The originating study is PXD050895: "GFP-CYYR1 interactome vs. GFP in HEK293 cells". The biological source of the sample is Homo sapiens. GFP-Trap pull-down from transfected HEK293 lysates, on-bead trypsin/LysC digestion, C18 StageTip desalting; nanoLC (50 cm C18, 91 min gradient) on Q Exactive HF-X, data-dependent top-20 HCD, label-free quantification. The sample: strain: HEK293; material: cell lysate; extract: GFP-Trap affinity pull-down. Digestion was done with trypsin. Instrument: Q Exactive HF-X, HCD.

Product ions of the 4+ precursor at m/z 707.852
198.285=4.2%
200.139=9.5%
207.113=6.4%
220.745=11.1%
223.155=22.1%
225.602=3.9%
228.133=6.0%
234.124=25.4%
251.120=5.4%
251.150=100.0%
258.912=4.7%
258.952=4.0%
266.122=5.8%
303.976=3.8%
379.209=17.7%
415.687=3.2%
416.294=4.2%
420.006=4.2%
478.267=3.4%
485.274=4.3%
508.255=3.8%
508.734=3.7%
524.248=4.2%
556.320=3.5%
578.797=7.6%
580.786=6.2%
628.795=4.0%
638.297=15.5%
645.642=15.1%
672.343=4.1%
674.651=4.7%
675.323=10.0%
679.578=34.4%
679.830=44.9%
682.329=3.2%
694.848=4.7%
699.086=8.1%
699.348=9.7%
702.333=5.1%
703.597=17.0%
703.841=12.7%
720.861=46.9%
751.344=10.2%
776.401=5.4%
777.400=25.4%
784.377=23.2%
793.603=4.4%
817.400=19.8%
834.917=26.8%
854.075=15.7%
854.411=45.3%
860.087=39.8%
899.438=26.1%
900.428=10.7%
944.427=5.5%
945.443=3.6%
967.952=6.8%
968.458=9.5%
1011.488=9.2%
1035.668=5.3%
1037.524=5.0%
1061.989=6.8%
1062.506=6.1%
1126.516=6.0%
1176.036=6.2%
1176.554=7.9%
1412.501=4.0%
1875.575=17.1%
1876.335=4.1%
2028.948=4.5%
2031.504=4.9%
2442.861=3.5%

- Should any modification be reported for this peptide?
  No, none.

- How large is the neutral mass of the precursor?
  2827.379 Da, where the mass equals 4 times (m/z − 1.00728).

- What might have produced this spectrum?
  1. LHQVVETSHEDLPASQERSEVNPAR (near certain, 99%)

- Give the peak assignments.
    200.139 QV-CO internal
  223.155 a2
  228.133 QV internal
  251.150 b2
  266.122 HQ internal
  379.209 b3
  556.320 y5
  580.786 b10++
  638.297 b11++
  645.642 y17+++
  672.343 y12++
  674.651 y18+++
  679.578 y24++++
  679.830 y24++++ isotope
  694.848 b12++
  703.597 p-NH3++++
  703.841 p-NH3++++ isotope
  720.861 y13++
  751.344 y20+++
  777.400 y14++
  784.377 y21+++
  817.400 y22+++
  834.917 y15++
  860.087 y23+++
  899.438 y16++
  967.952 y17++
  968.458 y17++ isotope
  1011.488 y18++
  1061.989 y19++
  1126.516 y20++